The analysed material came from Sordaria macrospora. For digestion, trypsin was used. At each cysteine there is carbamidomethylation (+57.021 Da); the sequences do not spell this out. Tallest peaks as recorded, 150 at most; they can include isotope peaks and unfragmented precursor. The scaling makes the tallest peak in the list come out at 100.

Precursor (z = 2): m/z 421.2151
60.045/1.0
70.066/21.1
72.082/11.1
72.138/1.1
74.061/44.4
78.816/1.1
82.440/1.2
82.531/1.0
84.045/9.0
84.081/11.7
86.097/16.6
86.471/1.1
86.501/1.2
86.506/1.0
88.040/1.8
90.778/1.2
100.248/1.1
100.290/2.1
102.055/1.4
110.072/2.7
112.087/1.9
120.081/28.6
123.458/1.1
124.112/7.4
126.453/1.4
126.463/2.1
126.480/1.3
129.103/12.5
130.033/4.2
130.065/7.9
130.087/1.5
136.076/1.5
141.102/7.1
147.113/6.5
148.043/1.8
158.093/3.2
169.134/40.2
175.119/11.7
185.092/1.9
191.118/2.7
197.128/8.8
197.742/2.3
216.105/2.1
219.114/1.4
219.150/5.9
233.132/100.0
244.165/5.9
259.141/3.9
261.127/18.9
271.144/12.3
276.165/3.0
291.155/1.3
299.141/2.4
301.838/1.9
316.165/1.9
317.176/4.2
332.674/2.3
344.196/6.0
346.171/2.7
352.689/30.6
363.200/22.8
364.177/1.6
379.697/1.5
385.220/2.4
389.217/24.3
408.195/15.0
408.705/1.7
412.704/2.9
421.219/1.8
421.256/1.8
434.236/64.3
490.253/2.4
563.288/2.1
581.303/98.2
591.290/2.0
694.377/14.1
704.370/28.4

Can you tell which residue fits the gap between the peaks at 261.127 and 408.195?
The match is phenylalanine (F): gap 147.068, residue mass 147.068.

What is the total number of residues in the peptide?
Length: 7 residues.

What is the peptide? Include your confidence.
* M(+15.99)LFASTR (confidence 99%)

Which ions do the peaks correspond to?
60.045 immonium S, 74.061 immonium T, 86.097 immonium L/I, 112.087 immonium R-17, 120.081 immonium F, 158.093 y1-17, 175.119 y1, 191.118 internal-FA-28, 197.128 b2-64, 219.114 internal-FA, 233.132 a2, 259.141 y2-17, 261.127 b2, 276.165 y2, 291.155 y5^2+, 344.196 b3-64, 346.171 y3-17, 363.200 y3, 389.217 precursor-64^2+, 408.195 b3, 412.704 precursor-17^2+, 421.219 precursor^2+, 434.236 y4, 563.288 y5-18, 581.303 y5

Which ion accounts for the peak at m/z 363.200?
Assignment for m/z 363.200: y3, i.e. the last 3 residues (STR), charge 1+.